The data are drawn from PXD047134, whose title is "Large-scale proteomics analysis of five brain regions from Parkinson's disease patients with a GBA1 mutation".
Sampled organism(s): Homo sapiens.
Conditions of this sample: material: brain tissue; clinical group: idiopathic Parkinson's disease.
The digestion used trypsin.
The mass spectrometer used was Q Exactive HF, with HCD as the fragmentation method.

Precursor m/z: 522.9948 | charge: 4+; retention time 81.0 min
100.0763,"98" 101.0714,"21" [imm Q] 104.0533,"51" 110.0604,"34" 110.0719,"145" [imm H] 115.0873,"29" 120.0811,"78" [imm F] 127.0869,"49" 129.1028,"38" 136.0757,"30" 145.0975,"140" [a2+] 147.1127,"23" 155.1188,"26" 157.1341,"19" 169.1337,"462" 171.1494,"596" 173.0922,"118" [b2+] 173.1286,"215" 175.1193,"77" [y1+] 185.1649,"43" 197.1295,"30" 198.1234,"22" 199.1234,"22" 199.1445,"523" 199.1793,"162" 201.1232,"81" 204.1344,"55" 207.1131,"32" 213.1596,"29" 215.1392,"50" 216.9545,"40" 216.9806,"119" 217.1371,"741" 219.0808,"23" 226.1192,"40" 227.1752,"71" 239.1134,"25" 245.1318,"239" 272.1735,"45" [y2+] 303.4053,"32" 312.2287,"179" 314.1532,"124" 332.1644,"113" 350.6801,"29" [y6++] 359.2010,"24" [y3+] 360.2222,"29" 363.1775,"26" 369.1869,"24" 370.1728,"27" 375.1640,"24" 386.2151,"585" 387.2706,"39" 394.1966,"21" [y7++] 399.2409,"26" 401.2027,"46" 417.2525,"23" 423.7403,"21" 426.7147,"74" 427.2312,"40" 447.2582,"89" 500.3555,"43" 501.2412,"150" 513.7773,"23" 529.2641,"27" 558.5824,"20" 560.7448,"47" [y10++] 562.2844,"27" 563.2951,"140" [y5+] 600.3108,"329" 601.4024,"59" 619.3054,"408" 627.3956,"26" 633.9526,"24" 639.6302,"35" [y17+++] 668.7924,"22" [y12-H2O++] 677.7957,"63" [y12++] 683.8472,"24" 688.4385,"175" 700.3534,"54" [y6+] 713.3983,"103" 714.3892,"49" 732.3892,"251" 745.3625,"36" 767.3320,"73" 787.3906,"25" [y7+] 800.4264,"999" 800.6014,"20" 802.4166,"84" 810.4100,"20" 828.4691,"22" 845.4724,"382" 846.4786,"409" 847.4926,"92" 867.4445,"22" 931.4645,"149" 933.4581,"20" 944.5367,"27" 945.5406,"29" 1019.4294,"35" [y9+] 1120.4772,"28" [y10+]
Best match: ATPQHTVSFTCESHGFSPR
Assignment confidence: high, 90%
Formula: C90H133N27O29S; Mass error: +0.8 ppm; Matched intensity: 11%; Backbone bonds with an ion: 10 of 18; Observed mass: 2087.950 Da; Residues whose order the peaks leave open: A1-T2, P3-V7, S8-F9, C11-E12, G15-F16